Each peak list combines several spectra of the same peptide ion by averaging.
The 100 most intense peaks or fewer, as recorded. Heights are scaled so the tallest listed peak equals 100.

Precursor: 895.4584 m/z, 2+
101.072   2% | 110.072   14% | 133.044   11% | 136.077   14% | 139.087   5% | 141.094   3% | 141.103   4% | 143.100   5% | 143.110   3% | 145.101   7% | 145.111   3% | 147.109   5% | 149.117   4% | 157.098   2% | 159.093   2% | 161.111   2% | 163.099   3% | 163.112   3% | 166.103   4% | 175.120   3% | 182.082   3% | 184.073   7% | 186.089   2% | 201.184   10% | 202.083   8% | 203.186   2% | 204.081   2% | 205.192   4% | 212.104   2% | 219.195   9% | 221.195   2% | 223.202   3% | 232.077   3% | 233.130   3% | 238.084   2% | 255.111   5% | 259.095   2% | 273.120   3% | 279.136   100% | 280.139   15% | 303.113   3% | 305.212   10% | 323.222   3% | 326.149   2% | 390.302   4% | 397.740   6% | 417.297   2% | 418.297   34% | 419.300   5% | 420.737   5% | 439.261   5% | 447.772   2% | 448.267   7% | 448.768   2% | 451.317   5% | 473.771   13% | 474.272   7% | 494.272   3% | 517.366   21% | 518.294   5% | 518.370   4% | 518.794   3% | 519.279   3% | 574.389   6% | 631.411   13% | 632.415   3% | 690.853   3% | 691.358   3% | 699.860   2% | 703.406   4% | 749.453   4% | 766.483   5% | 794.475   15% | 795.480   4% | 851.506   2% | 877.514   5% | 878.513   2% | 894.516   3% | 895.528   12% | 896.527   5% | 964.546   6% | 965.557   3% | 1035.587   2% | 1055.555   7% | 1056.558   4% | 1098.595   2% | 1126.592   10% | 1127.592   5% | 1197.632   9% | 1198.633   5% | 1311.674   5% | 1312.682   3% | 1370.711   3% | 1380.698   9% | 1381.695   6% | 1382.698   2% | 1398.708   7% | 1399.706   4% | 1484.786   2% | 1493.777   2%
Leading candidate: [+304.2054]-IVGGYTC[+57.0215]AANSIPY
Match confidence: 99%
Mods: an iTRAQ 8-plex tag on the N-terminus and carbamidomethylation on C7 | Monoisotopic mass: 1788.9023 Da | Matched intensity: 63% | Residues the ladder does not order: T6-C7
Assigned peaks:
* 133.044 = Imm-C(cam)
* 136.077 = Imm-Y
* 157.098 = int(VG)
* 182.082 = y1
* 184.073 = int(NS-H2O)
* 186.089 = int(AN)
* 202.083 = int(NS)
* 204.081 = int(C[+57.0215]A-CO)
* 232.077 = int(C[+57.0215]A)
* 255.111 = int(ANS-H2O)
* 273.120 = int(ANS)
* 279.136 = y2
* 280.139 = y2 M+1
* 303.113 = int(C[+57.0215]AA)
* 305.212 = cleaved tag
* 390.302 = a1
* 418.297 = b1
* 419.300 = b1 M+1
* 517.366 = b2
* 518.370 = b2 M+1
* 574.389 = b3
* 631.411 = b4
* 632.415 = b4 M+1
* 766.483 = a5
* 794.475 = b5
* 795.480 = b5 M+1
* 877.514 = b6-H2O
* 878.513 = b6-H2O M+1
* 1055.555 = b7
* 1056.558 = b7 M+1
* 1098.595 = a8
* 1126.592 = b8
* 1127.592 = b8 M+1
* 1197.632 = b9
* 1198.633 = b9 M+1
* 1311.674 = b10
* 1312.682 = b10 M+1
* 1370.711 = a11
* 1380.698 = b11-H2O
* 1381.695 = b11-H2O M+1
* 1382.698 = b11-H2O M+2
* 1398.708 = b11
* 1399.706 = b11 M+1
* 1493.777 = b12-H2O

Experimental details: Sampled organism(s): Escherichia coli. Fragmentation: HCD.